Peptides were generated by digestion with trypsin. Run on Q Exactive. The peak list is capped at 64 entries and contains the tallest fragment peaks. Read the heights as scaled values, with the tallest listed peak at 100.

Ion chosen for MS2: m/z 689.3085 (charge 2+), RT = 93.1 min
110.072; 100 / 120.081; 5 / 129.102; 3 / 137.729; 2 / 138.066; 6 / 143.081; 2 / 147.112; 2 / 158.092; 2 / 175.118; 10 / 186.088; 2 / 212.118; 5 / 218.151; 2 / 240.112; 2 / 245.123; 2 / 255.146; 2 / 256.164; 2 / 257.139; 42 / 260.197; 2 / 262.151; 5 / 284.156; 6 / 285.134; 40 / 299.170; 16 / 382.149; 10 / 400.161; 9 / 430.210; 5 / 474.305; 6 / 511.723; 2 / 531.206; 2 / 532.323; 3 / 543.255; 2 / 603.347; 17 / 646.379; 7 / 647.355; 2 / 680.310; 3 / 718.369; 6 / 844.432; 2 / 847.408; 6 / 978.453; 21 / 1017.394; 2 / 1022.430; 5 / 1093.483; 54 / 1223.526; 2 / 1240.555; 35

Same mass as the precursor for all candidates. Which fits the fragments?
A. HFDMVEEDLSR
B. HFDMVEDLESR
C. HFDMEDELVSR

Option C, HFDMEDELVSR. The b and y ions that match come to 9 for A, 9 for B and 13 for C.

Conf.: 99%
Annotated peaks: immonium H (110.072) | y9+ (1093.483) | a2+ (257.139) | b2+ (285.134) | y10+ (1240.555) | y8+ (978.453) | y5+ (603.347) | y1+ (175.118) | b3-H2O+ (382.149) | b3+ (400.161) | y7+ (847.408) | y6+ (718.369) | y4+ (474.305) | immonium F (120.081) | y2+ (262.151) | p-H2O++ (680.310) | b4+ (531.206) | y2-NH3+ (245.123) | y10-NH3+ (1223.526) | b8+ (1017.394) | y1-NH3+ (158.092)